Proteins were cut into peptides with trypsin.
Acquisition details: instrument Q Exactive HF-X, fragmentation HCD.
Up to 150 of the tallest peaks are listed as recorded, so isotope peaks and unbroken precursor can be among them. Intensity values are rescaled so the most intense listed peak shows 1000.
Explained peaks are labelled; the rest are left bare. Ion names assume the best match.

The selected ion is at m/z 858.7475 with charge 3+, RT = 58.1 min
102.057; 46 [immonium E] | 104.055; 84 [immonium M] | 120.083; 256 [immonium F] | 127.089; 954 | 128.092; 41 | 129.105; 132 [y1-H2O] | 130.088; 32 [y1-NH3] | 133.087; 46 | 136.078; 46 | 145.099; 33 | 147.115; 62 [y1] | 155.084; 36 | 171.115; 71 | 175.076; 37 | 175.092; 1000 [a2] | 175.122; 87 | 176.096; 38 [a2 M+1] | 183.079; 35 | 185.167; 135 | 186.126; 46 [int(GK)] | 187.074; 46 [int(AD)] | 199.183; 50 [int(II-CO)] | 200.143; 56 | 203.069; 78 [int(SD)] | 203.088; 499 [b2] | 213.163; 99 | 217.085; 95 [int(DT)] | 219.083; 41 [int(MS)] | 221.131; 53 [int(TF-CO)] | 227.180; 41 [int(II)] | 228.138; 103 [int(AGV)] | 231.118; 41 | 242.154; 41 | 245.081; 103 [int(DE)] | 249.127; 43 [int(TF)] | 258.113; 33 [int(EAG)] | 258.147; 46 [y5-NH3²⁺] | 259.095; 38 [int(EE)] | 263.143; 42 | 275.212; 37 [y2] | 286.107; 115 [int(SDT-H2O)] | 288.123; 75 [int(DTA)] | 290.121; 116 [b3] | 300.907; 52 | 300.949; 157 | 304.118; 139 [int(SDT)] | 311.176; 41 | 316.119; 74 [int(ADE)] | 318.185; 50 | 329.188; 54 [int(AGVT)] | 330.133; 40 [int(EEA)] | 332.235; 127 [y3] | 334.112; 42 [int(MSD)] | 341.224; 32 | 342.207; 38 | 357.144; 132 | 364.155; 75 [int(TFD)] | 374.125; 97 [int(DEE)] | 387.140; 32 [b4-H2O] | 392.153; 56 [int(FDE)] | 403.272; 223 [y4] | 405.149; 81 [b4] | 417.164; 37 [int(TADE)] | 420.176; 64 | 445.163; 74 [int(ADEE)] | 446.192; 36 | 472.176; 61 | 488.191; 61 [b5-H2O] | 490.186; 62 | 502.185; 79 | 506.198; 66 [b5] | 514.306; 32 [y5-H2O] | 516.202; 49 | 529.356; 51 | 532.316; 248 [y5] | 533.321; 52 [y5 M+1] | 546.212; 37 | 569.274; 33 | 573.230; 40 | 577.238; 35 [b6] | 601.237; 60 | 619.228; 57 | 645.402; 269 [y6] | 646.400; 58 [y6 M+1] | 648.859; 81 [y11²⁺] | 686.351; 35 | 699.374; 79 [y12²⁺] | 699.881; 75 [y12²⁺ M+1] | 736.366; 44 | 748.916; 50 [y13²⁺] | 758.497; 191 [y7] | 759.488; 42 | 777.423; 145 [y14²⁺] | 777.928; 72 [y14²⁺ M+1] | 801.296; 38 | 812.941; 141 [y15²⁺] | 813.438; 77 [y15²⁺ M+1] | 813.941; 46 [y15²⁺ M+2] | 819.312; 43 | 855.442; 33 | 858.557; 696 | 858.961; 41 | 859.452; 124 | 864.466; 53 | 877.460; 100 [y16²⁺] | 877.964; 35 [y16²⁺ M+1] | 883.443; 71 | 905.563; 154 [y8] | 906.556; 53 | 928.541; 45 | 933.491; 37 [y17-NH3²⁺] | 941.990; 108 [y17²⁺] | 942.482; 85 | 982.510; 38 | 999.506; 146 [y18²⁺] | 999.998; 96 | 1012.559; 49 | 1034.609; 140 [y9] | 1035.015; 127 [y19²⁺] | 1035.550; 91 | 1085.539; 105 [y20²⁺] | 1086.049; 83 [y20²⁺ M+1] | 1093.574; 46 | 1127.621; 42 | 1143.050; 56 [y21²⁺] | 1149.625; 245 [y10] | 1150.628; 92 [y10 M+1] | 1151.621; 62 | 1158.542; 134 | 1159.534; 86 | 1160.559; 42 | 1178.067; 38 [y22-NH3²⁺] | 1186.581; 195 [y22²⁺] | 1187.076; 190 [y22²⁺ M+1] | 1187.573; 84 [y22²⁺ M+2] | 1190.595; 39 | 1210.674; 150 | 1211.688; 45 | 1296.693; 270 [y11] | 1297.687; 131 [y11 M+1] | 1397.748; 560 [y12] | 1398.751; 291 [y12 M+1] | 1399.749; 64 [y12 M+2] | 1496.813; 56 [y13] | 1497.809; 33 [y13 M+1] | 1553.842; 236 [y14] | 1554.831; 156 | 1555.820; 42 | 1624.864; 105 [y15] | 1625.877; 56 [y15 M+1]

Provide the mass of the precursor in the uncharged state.
2573.221 Da, the result of (m/z minus 1.00728) times 3.

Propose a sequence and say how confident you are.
{"AMSDTADEEAGVTFDEFIIEAGKK": "confident"}

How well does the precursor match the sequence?
Referenced to the computed m/z of 858.7354, the error is +14.1 ppm.